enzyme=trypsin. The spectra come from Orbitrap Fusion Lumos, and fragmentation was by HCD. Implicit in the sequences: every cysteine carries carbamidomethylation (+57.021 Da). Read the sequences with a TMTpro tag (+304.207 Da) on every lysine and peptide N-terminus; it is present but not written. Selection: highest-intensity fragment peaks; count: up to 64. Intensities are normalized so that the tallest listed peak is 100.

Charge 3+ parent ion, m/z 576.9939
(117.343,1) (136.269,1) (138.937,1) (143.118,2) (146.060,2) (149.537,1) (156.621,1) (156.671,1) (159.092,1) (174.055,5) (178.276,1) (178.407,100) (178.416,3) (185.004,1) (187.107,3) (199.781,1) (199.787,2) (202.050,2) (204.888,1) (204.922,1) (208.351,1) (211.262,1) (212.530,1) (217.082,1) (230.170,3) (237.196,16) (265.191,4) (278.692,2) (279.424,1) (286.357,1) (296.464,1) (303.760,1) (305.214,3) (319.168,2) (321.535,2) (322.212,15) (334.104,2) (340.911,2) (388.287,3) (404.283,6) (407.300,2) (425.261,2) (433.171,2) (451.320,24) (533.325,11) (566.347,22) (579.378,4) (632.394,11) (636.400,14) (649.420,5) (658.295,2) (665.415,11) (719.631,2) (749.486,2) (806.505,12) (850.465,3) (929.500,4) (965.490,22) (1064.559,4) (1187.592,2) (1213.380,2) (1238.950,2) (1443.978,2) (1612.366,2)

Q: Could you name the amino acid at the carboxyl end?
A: K (lysine).

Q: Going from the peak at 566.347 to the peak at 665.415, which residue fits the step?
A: Peak-to-peak difference 99.068; matches valine (V), residue mass 99.068.

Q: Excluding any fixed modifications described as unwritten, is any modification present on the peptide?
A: The answer is yes: dioxidation on W4.

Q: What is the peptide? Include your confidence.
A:
#1 VEVW(diox)DVVDK: probable

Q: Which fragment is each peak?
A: immonium W at 159.09; tag ion at 305.21; b_1+ at 404.28; internal-VW(diox)D at 433.17; y_1+ at 451.32; b_2+ at 533.33; y_2+ at 566.35; b_3+ at 632.39; y_3+ at 665.42; b_4+ at 850.47; b_5+ at 965.49; b_6+ at 1064.56

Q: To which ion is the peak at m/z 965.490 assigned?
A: Ion b_5+ is the peak at m/z 965.490: the first 5 residues (VEVWD), charge 1+.

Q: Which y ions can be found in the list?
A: y1, y2 and y3.

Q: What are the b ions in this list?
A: b1, b2, b3, b4, b5 and b6.